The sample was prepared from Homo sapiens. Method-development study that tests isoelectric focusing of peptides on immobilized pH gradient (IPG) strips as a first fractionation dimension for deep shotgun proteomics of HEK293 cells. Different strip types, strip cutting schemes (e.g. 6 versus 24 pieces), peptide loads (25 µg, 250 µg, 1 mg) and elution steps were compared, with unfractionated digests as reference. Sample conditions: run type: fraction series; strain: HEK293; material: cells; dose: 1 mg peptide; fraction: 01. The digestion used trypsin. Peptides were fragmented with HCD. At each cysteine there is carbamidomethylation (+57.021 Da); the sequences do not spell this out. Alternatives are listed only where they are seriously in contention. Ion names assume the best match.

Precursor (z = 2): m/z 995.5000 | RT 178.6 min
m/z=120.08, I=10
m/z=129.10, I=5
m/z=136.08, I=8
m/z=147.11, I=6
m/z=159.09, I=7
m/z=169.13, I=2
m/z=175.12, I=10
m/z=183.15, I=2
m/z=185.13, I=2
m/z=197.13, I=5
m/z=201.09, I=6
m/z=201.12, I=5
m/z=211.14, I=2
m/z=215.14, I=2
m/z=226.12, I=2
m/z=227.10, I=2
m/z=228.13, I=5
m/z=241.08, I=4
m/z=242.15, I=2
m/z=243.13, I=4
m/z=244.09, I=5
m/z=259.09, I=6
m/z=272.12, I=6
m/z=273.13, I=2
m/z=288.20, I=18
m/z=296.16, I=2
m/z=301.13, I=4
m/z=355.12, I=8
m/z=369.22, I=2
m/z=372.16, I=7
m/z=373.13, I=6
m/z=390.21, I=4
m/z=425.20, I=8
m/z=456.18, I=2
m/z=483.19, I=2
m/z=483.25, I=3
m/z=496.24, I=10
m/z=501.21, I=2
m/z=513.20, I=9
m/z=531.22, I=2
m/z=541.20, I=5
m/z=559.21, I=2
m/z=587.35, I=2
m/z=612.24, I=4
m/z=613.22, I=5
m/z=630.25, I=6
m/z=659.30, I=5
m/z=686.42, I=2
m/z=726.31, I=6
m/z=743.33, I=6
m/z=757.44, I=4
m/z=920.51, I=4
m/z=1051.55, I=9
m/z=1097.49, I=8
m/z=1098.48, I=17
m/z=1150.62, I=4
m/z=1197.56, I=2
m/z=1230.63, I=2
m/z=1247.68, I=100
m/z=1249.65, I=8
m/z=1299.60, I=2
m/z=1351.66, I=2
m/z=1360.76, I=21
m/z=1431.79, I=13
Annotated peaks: 175.12 y1 +R, 288.20 y2 +L, 587.35 y5 +ALD, 686.42 y6 +V, 757.44 y7 +A, 920.51 y8 +Y, 1051.55 y9 +M, 1150.62 y10 +V, 1247.68 y11 +P, 1360.76 y12 +L, 1431.79 y13 +A, 259.09 b2 +EE, 373.13 b3 +N, 559.21 b4 +W, 630.25 b5 +A, 743.33 b6 +L, 1230.63 y11-NH3, 241.08 b2-H2O, 355.12 b3-H2O, 541.20 b4-H2O, 612.24 b5-H2O, 613.22 b5-NH3, 726.31 b6-NH3, 531.22 a4, 169.13 int. PV-CO, 183.15 int. LP-CO, 185.13 int. AL, 197.13 int. PV, 211.14 int. LP, 242.15 int. AVA, 244.09 int. EN, 273.13 int. NW-CO, 301.13 int. NW, 372.16 int. NWA, 501.21 int. ENWA, 136.08 immonium Y, 159.09 immonium W
Top candidate: EENWALPVMYAVALDLR (firm, 99%)
Formula: C91H140N22O26S
Calculated monoisotopic mass: 1989.0030 Da
Organism: Homo sapiens